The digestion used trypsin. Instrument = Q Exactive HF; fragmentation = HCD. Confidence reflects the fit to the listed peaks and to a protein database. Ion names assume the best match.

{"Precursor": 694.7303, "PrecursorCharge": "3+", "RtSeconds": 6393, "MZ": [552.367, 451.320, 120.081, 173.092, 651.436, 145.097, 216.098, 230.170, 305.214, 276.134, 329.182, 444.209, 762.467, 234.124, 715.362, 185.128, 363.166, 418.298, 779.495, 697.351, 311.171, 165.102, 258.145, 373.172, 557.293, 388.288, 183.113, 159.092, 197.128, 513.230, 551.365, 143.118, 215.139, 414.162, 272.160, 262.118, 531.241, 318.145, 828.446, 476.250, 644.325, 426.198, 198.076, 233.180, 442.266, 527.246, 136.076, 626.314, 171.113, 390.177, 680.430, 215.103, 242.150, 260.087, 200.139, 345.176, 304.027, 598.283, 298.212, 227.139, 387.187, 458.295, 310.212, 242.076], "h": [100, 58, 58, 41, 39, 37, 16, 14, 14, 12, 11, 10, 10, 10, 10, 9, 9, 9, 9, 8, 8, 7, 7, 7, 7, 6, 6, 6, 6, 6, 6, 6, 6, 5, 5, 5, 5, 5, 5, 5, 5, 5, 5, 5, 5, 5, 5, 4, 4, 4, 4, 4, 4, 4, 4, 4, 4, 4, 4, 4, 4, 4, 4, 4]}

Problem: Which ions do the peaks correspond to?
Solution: [(120.08, "immonium F"), (143.12, "int(AV-28)"), (145.10, "a2"), (171.11, "int(AV)"), (173.09, "b2"), (185.13, "int(IA)"), (197.13, "int(LT-18)"), (215.10, "int(VD)"), (215.14, "int(LT)"), (216.10, "int(TN)"), (234.12, "int(NF-28)"), (242.08, "int(DSG-18)"), (242.15, "int(GIA)"), (258.15, "int(SGI)"), (260.09, "int(DSG)"), (262.12, "int(NF)"), (272.16, "b3"), (276.13, "int(FQ)"), (298.21, "int(IAL)"), (305.21, "tag ion"), (311.17, "int(LTN-18)"), (329.18, "int(LTN)"), (363.17, "int(TNF)"), (373.17, "int(AVDS)"), (387.19, "b4"), (390.18, "int(NFQ)"), (442.27, "int(LLTN)"), (451.32, "y1"), (476.25, "int(LTNF)"), (513.23, "b6-18"), (531.24, "b6"), (552.37, "y2"), (626.31, "b7-18"), (644.33, "b7"), (651.44, "y3"), (697.35, "b8-18"), (715.36, "b8"), (762.47, "y4-17"), (779.50, "y4"), (828.45, "b9")]

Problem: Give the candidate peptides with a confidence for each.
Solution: {"TAVDSGIALLTNFQVTK[TMTpro]": "98%"}

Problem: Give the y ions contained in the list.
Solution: y1, y2, y3 and y4.

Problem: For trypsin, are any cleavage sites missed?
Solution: Missed cleavages: none.

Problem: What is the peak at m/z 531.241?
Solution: m/z 531.241 is due to b6, that is, the first 6 residues (TAVDSG), charge 1+.